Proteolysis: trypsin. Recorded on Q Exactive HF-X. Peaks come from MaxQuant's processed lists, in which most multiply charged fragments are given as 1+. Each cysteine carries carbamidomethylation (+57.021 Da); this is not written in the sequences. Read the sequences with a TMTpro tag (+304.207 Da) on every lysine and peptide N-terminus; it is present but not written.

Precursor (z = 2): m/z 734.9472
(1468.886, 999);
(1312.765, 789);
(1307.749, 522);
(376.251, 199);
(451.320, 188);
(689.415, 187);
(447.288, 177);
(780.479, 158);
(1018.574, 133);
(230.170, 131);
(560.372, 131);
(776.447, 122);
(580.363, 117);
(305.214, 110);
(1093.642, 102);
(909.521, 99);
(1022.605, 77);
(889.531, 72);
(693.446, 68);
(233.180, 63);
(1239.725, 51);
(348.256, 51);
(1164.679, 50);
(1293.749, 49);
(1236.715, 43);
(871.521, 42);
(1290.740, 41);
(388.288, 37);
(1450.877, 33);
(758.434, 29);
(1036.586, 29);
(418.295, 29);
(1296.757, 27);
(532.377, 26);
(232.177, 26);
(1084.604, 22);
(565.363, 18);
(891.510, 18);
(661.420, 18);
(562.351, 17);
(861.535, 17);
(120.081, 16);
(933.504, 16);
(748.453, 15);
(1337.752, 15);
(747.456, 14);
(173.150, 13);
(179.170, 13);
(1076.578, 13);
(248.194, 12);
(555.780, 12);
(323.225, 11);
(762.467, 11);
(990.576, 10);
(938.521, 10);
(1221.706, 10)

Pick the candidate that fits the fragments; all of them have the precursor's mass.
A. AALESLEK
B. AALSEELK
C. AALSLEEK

Answer: A
The counts of b and y ions that match are 14 for A, 10 for B and 10 for C.

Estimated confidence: very high
Annotation: 451.320 -> y1; 580.363 -> y2; 693.446 -> y3; 780.479 -> y4; 909.521 -> y5; 1022.605 -> y6; 1093.642 -> y7; 376.251 -> b1; 447.288 -> b2; 560.372 -> b3; 689.415 -> b4; 776.447 -> b5; 889.531 -> b6; 1018.574 -> b7; 562.351 -> y2-H2O; 762.467 -> y4-H2O; 891.510 -> y5-H2O; 758.434 -> b5-H2O; 871.521 -> b6-H2O; 348.256 -> a1; 532.377 -> a3; 661.420 -> a4; 748.453 -> a5; 861.535 -> a6; 990.576 -> a7; 1468.886 -> p; 305.214 -> cleaved tag